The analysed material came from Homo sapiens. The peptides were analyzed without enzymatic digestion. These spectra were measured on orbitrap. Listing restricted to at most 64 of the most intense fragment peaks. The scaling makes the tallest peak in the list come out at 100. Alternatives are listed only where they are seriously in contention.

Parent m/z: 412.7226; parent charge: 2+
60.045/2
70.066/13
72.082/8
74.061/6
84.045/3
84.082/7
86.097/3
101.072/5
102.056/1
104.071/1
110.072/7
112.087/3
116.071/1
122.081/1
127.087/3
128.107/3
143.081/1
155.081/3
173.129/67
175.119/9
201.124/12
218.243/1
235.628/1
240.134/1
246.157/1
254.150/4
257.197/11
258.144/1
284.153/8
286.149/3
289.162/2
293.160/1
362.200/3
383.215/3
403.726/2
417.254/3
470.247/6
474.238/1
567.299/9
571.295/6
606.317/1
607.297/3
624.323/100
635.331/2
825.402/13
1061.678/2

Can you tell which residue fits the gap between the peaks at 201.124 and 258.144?
Difference 57.020, in line with glycine (G) (residue mass 57.021).

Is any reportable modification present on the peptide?
None.

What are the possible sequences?
TVGPSHAR, probability 0.99

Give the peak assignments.
624.323 = y6; 173.129 = a2; 70.066 = Imm-P; 201.124 = b2; 175.119 = y1; 567.299 = y5; 284.153 = y5++; 72.082 = Imm-V; 110.072 = Imm-H; 470.247 = y4; 74.061 = a1; 254.150 = VGP internal; 607.297 = y6-NH3; 112.087 = Imm-R-NH3; 127.087 = GP-CO internal; 383.215 = y3; 155.081 = GP internal; 362.200 = y7++; 60.045 = Imm-S; 258.144 = b3; 246.157 = y2; 240.134 = b3-H2O; 235.628 = y4++; 606.317 = y6-H2O

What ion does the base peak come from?
The ion y6 accounts for m/z 624.323: the last 6 residues (GPSHAR), charge 1+.